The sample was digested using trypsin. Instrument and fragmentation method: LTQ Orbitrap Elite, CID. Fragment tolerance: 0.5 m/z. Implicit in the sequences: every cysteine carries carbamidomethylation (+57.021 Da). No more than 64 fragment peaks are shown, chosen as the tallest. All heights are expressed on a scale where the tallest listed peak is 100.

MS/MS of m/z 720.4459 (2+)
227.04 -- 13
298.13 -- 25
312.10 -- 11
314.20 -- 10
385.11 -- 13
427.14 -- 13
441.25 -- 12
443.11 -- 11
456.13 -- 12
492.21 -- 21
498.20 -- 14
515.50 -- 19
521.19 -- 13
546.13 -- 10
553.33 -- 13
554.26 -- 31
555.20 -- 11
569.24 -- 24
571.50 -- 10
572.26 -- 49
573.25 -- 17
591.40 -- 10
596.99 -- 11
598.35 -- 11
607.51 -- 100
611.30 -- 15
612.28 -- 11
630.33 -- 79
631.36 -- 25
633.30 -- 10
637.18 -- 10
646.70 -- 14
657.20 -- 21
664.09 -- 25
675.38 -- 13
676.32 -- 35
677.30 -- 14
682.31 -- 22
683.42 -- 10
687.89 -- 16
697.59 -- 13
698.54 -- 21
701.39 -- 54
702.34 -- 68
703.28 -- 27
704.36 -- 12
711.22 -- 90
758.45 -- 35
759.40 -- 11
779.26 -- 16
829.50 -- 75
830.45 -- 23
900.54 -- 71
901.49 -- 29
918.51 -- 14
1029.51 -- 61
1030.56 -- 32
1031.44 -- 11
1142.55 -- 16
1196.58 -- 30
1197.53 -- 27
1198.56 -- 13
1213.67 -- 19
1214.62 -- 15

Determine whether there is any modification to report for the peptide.
None.

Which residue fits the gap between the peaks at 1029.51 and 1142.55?
Taking the difference yields 113.04, in agreement with leucine or isoleucine (L/I), residue mass 113.08.

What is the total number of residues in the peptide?
14 amino acid residues.

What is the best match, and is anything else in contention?
IIALEAAKPITTAK
How sure: confident

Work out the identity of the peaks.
{"y6": 630.33, "y7": 758.45, "y8": 829.50, "y9": 900.54, "y10": 1029.51, "y10²⁺": 515.50, "y11": 1142.55, "y11²⁺": 572.26, "y12": 1213.67, "y12²⁺": 607.51, "y13²⁺": 664.09, "b2": 227.04, "b3": 298.13, "b6": 611.30, "b7": 682.31, "p-H2O²⁺": 711.22, "y6+i": 631.36, "b7+i": 683.42, "y7+i": 759.40, "y8+i": 830.45, "y9+i": 901.49, "y10+i": 1030.56, "y12+i": 1214.62}

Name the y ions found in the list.
y6, y7, y8, y9, y10, y11, y12 and y13.

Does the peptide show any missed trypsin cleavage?
None.

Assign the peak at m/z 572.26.
For m/z 572.26, the assignment is y11²⁺: the last 11 residues (LEAAKPITTAK), charge 2+.

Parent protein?
Acyl-CoA reductase-like NAD-dependent aldehyde dehydrogenase (HNR31_002933, A0A7V9Z8R0), residues 103 to 116.